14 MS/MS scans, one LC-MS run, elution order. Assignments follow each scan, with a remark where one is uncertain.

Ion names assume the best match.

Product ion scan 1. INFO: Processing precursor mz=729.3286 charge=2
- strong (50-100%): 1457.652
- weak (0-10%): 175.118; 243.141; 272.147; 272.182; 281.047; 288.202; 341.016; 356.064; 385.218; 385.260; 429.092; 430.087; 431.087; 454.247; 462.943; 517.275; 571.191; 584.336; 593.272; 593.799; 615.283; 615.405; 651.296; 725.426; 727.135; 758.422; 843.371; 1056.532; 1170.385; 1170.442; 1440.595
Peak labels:
ion	m/z
y1+	175.118
y2+	288.202
b6+	615.283
y6+	843.371
b10+	1170.442
precursor+	1457.652
Call: GASRQDC[Carbamidomethyl]HEEIR (0.65)

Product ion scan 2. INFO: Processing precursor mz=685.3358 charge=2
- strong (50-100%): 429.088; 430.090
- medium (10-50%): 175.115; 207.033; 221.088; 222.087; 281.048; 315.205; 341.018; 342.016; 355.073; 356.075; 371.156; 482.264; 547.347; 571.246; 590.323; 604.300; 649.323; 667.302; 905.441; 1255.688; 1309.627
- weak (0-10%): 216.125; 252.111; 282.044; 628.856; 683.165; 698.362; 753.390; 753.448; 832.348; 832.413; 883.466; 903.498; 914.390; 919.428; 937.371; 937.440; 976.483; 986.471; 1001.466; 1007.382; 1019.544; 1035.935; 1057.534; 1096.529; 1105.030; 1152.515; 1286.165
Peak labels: no ion series assigned
Call: unknown

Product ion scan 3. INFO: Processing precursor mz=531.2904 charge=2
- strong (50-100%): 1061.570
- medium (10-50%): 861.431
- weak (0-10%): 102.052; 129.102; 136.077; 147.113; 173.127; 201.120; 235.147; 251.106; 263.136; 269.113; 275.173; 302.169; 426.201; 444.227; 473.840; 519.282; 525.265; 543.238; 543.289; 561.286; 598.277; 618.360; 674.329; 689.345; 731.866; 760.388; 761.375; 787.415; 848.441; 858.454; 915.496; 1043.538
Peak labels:
ion	m/z
y1-H2O+	129.102
y1+	147.113
y3+	275.173
b4-H2O+	426.201
b4+	444.227
b5+	543.289
y6+	618.360
b6+	674.329
b7+	787.415
b8+	858.454
Call: RATDVMIAGK (0.85)

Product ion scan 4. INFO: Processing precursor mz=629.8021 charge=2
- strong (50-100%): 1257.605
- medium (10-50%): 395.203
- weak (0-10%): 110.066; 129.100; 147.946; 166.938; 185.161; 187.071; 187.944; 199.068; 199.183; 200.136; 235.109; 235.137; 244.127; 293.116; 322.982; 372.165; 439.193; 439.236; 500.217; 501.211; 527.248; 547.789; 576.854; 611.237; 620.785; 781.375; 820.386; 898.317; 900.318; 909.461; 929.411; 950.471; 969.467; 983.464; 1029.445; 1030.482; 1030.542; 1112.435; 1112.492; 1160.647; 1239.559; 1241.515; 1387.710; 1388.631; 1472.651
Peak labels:
ion	m/z
b2+	235.109
y6+	781.375
b7+	820.386
b9+	1112.492
Call: SFDKQVDYEK (0.90)

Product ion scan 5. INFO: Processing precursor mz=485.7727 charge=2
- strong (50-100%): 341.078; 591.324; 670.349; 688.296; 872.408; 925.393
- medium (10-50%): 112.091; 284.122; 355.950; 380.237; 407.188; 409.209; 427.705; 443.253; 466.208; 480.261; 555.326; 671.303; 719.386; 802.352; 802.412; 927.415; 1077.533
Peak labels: no ion series assigned
Call: unassigned

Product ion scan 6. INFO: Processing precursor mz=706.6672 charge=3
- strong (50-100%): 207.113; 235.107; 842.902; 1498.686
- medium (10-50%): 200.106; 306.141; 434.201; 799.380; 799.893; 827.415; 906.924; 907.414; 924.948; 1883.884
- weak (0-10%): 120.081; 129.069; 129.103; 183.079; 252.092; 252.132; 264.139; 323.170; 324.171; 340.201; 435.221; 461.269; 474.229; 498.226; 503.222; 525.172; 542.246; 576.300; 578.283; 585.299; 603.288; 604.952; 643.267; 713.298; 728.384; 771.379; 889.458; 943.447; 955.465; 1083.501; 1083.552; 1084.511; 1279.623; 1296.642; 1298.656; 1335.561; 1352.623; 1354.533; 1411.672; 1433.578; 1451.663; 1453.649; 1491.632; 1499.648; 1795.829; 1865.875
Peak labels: no ion series assigned
Call: none found

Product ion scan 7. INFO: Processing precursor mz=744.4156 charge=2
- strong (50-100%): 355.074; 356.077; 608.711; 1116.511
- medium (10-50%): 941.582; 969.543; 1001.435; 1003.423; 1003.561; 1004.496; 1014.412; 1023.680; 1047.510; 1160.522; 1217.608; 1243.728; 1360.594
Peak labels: no ion series assigned
Call: no confident match

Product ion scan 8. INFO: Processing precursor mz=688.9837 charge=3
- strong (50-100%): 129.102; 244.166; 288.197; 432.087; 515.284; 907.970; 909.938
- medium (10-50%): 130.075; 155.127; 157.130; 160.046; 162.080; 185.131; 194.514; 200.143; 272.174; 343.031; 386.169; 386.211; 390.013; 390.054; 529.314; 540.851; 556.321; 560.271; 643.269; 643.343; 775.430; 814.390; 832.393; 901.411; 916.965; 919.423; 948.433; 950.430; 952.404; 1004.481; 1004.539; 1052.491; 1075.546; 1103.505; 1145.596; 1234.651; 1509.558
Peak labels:
ion	m/z
b2+	185.131
a3+	244.166
y2+	272.174
int SSNP	386.169
y3+	386.211
y5+	560.271
y8-H2O+	814.390
y8+	832.393
y9-H2O+	901.411
y9+	919.423
Call: ALSDVSSEEIDSSGQSSNPR (0.90)

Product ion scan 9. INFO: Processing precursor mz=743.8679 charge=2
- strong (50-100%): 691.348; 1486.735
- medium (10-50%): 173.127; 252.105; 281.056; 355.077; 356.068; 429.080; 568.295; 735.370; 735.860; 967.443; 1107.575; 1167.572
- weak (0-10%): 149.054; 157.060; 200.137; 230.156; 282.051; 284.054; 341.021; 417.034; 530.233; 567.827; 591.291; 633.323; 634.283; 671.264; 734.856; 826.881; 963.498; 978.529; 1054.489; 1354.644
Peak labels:
ion	m/z
b2+	252.105
precursor-H2O++	734.856
y8+	978.529
y9+	1107.575
precursor+	1486.735
Call: HNQEEADYVIIR (0.80)

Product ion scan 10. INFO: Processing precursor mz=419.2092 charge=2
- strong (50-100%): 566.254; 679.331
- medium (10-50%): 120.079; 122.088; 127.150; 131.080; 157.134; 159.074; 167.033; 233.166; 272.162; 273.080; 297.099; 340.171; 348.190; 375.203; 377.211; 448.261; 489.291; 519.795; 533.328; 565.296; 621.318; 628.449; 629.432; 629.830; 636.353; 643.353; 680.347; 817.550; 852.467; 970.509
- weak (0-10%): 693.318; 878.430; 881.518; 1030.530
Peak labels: no ion series assigned
Call: unidentified

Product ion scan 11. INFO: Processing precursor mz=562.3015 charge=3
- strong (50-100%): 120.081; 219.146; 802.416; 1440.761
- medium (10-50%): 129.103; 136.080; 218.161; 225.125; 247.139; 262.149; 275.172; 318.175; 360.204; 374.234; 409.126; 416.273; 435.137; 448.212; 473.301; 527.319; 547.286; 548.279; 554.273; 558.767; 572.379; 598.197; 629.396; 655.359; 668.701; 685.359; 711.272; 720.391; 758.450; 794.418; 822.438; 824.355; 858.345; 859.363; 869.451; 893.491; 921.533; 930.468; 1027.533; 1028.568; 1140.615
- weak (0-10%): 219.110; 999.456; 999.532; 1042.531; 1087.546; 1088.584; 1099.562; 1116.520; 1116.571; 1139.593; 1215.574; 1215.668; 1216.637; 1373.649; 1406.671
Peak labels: no ion series assigned
Call: unassigned

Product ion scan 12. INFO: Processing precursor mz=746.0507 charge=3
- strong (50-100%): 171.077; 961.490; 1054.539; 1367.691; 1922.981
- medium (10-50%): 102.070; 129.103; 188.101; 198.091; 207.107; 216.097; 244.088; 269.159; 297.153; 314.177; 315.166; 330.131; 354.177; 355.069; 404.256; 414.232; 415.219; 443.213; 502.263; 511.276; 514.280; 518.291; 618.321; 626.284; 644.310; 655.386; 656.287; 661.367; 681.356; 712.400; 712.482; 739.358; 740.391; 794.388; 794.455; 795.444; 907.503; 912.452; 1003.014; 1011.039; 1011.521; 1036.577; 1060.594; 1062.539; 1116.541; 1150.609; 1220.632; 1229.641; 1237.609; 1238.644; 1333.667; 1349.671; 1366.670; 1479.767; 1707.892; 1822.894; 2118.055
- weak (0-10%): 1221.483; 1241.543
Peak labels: no ion series assigned
Call: no reliable match

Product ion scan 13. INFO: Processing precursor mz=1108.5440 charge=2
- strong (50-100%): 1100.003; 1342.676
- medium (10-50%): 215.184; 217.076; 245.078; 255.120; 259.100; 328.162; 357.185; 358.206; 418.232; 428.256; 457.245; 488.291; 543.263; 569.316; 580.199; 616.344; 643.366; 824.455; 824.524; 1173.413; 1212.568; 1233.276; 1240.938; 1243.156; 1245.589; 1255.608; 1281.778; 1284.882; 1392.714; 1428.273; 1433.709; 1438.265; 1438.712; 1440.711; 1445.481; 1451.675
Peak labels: no ion series assigned
Call: not identified

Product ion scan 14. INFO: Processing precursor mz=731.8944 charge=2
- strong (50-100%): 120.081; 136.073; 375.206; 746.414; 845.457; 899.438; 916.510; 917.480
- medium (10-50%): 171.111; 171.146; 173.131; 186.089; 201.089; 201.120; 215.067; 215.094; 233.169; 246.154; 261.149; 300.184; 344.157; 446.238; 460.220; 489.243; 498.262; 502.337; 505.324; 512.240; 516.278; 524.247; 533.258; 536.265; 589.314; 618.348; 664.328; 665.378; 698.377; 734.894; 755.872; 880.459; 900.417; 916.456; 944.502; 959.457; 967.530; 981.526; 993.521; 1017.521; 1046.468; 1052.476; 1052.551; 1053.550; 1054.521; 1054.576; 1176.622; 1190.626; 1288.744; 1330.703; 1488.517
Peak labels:
ion	m/z
immonium F	120.081
a2+	233.169
b3+	375.206
b4+	446.238
y4+	502.337
y6+	746.414
y7+	845.457
y8+	916.510
Call: LFNATAVEDLITR (0.45)

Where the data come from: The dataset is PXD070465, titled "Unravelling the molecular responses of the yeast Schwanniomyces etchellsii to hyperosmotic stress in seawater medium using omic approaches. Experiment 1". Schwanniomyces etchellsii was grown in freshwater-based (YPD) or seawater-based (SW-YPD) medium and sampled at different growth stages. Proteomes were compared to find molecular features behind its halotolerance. The sample: organism: Schwanniomyces etchellsii; strain: CECT 11406; material: yeast cells. Cleavage enzyme: trypsin. Data were collected on TripleTOF 6600+.